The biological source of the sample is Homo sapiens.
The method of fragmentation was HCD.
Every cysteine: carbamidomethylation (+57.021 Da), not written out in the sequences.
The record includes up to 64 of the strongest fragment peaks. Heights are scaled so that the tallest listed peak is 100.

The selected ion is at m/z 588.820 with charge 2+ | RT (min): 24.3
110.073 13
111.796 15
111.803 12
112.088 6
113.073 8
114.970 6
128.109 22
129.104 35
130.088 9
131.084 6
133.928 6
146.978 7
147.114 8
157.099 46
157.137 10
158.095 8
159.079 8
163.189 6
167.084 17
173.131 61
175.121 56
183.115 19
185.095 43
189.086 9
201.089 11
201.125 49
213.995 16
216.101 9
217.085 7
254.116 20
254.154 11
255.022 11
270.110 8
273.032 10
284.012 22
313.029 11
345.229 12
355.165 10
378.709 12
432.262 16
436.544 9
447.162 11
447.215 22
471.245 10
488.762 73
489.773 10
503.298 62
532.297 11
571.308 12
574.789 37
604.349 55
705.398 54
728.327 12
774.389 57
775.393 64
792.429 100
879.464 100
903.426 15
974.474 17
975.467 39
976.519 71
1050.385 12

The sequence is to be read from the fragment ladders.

The neutral mass of the precursor (m/z 588.820, 2+) is 1175.625 Da.

Reading the y ions from the C-terminus, with water plus a proton (19.018) as the start:
y1 175.121: +156.103 = R
y3 345.229: +170.108 = maybe A + V, or G + L/I; order not shown
y4 432.262: +87.033 = S
y5 503.298: +71.036 = A
y6 604.349: +101.051 = T
y7 705.398: +101.049 = T
y8 792.429: +87.031 = S
y9 879.464: +87.035 = S
y10 976.519: +97.055 = P
What is left from the last y ion to MH+: 200.11 = maybe L/I + S, or T + V; order not shown

The steps fix [gap 200.11]PSSTTAS[gap 170.108]R, where a mass stands for residues that they leave open.

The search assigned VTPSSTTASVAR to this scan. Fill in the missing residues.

Gap 200.11 -> VT (200.116)
Gap 170.108 -> VA (170.106)
Calculated mass 1175.615 Da; observed 1175.625 Da.

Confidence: 99%
Peak annotations: 879.46 y9, 792.43 y8, 488.76 y10++, 976.52 y10, 503.30 y5, 173.13 a2, 175.12 y1, 604.35 y6, 705.40 y7, 201.13 b2, 157.10 internal PS-CO, 185.10 internal PS, 183.12 b2-H2O, 167.08 internal PS-H2O, 432.26 y4, 345.23 y3, 159.08 internal AS, 158.10 y1-NH3, 131.08 internal AS-CO, 112.09 imm(R-NH3)